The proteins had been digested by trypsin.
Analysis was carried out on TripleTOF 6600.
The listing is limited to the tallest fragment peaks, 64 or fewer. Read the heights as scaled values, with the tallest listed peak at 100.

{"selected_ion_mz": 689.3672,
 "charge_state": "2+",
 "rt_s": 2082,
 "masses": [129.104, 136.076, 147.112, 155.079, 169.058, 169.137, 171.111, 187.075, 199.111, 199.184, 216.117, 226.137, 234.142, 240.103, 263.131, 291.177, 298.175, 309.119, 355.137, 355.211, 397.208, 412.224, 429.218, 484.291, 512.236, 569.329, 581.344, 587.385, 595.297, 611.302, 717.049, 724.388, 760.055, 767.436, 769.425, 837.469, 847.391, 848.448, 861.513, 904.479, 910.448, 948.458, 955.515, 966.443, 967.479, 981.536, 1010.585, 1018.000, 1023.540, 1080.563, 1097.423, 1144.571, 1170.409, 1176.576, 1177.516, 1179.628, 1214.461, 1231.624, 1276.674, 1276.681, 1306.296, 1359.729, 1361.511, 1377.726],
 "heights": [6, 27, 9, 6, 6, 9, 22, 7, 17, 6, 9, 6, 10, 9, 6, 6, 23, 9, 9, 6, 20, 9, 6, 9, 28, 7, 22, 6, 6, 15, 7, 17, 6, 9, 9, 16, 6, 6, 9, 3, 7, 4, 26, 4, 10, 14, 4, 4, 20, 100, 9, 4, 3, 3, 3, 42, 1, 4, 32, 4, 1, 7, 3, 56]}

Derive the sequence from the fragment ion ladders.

The precursor is at m/z 689.3672, its charge is 2+, and its neutral mass is 1376.720 Da.

In the y series, reading runs from the C-terminus and begins at water plus a proton (19.018):
y1 147.112: +128.094 = K
y2 234.142: +87.030 = S
y3 397.208: +163.066 = Y
y4 512.236: +115.028 = D
y5 611.302: +99.066 = V
y6 724.388: +113.086 = L/I
y7 837.469: +113.081 = L/I
y 1023.540: +186.071 = a gap that could be W, or A + D, or E + G
y 1080.563: +57.023 = G
y 1179.628: +99.065 = V
y 1276.681: +97.053 = P
End of the y ladder to MH+: 101.05 = T

Beginning at a proton (1.007), read the b ions from the N-terminus:
b2 199.111: +198.104 = a gap that could be P + T
b3 298.175: +99.064 = V
b 412.224: +114.049 = maybe N, or G + G
b 767.436: +355.212 = residues not identified by this step
b 981.536: +214.100 = a gap that could be D + V
b 1231.624: +250.088 = a gap that could be S + Y
Gap between the last b ion and the whole peptide (MH+, less water): 128.09 = K

Given the precursor mass, the b ion at 412.224 and the y ion at 1023.540 break bonds that are 57.03 apart: G
Given the precursor mass, the b ion at 412.224 and the y ion at 837.469 break bonds that are 129.04 apart: E

The peptide TPVGGELLVDYSK is the match, with a theoretical mass of 1376.719 Da. Telling L from I takes more than these masses.

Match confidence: confident
Peak identities:
136.076: imm. Y
147.112: y1+
171.111: a2+
199.111: b2+
234.142: y2+
298.175: b3+
397.208: y3+
412.224: b5+
512.236: y4+
611.302: y5+
724.388: y6+
767.436: b8+
837.469: y7+
981.536: b10+
1023.540: y9+
1080.563: y10+
1144.571: b11+
1179.628: y11+
1231.624: b12+
1276.681: y12+
1377.726: precursor+